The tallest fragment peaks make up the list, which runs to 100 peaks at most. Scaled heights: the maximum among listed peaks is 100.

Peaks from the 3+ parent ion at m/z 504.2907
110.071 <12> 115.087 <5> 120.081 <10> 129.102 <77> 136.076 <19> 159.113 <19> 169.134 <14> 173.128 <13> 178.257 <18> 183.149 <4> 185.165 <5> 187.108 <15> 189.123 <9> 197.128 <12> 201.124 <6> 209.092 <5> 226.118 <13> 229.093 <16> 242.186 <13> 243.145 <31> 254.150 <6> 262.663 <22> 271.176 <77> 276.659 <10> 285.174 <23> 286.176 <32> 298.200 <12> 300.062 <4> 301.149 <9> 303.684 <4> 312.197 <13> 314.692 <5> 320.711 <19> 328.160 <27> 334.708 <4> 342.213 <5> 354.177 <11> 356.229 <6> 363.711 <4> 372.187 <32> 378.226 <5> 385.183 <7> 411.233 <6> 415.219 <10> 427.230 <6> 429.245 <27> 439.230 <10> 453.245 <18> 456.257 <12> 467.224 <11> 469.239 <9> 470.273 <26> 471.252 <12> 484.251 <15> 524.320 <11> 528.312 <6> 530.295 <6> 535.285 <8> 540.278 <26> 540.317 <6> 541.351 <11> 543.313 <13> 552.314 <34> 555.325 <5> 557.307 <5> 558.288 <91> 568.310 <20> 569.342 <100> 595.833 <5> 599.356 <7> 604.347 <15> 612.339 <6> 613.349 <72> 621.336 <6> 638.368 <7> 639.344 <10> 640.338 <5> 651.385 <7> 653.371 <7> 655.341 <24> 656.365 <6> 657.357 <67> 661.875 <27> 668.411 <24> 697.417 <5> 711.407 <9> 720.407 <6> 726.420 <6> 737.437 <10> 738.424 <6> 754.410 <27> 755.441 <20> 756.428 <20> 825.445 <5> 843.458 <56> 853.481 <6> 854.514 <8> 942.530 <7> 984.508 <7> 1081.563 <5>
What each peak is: y_2 = 189.123, y_3 = 286.176, y_4 = 415.219, y_5 = 543.313, y_6 = 657.357, y_7 = 756.428, y_8 = 843.458, y_9 = 942.530, b_2 = 242.186, b_3 = 356.229, b_4 = 470.273, b_5 = 569.342, b_5(2+) = 285.174, b_6 = 668.411, b_6(2+) = 334.708, b_7 = 755.441, b_7(2+) = 378.226, b_8 = 854.514, b_11(2+) = 613.349, b_12(2+) = 661.875, b_13(2+) = 711.407, y_6-H2O = 639.344, y_8-H2O = 825.445, b_4-NH3 = 453.245, b_5-NH3 = 552.314, b_5-NH3(2+) = 276.659, b_6-NH3 = 651.385, b_7-H2O = 737.437, b_10-NH3(2+) = 540.317, b_11-H2O(2+) = 604.347, internal VS-CO = 159.113, internal PV-CO = 169.134, internal VS = 187.108, internal PV = 197.128, internal NN = 229.093, internal KN = 243.145, internal SVN = 301.149, internal NNV = 328.160, internal VNK = 342.213, internal NKE-H2O = 354.177, internal NKE = 372.187, internal NNVV = 427.230, internal SVNK = 429.245, internal KNNV = 456.257, internal NKEP = 469.239
Ranked matches:
* LKNNVVSVNKEPVA: secure
Mods: none
Elemental formula: C66H115N19O21
Explained intensity: 55%
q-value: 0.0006
Protein: Transforming growth factor-beta-induced protein ig-h3 (TGFBI, Q15582)
Protein's organism: Homo sapiens
Precursor neutral mass: 1509.850 Da

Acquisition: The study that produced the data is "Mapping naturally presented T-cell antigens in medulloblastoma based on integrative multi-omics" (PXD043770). The sample material stems from Homo sapiens. Experimental condition: material: brain tumor tissue; clinical group: medulloblastoma; extract: HLA class II immunoprecipitation (Tü39 and L243). Note that the peptides were measured with no protease digestion. How were the spectra acquired? On Orbitrap Fusion Lumos, using HCD.